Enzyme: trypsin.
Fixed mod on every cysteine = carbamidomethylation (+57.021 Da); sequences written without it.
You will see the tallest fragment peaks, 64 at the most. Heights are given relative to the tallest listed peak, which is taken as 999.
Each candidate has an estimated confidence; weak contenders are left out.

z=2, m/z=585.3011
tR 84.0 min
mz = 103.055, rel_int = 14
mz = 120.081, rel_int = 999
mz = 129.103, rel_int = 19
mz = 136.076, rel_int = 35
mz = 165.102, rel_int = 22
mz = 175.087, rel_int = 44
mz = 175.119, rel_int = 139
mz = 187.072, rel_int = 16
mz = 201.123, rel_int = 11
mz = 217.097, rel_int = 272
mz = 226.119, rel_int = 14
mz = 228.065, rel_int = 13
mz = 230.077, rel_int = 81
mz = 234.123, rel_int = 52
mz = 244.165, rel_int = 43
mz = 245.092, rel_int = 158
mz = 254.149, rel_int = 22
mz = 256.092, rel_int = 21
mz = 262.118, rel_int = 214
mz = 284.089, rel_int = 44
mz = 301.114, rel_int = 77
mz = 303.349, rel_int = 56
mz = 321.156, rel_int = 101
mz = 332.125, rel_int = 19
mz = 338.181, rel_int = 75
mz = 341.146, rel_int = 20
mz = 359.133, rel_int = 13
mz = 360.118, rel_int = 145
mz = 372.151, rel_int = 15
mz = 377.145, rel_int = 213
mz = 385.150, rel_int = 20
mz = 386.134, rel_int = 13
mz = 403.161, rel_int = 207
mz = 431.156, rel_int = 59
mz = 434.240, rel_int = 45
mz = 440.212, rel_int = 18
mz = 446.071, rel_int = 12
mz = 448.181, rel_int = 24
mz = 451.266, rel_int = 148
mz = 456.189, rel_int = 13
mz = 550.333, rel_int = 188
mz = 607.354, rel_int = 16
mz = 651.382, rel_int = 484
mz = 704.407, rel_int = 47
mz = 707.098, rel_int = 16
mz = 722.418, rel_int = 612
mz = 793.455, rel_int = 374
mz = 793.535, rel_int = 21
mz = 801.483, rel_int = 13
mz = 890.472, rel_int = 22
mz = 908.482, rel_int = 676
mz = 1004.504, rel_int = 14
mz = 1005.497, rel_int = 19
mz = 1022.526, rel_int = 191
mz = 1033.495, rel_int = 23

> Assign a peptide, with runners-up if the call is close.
{"FNDAATVLYR": 0.99}

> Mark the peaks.
immonium F: 120.081
immonium Y: 136.076
y1: 175.119
DA internal: 187.072
TV internal: 201.123
ND internal: 230.077
a2: 234.123
b2-NH3: 245.092
b2: 262.118
NDA internal: 301.114
y2-NH3: 321.156
y2: 338.181
b3-H2O: 359.133
b3-NH3: 360.118
NDAA internal: 372.151
b3: 377.145
b4-NH3: 431.156
y3-NH3: 434.240
b4: 448.181
y3: 451.266
y4: 550.333
y5: 651.382
y6-H2O: 704.407
y6: 722.418
y7: 793.455
y8-H2O: 890.472
y8: 908.482
y9-NH3: 1005.497
y9: 1022.526

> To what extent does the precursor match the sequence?
Calculation gives m/z 585.3011, hence an error of 0.0 ppm.

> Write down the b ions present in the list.
b2, b3 and b4.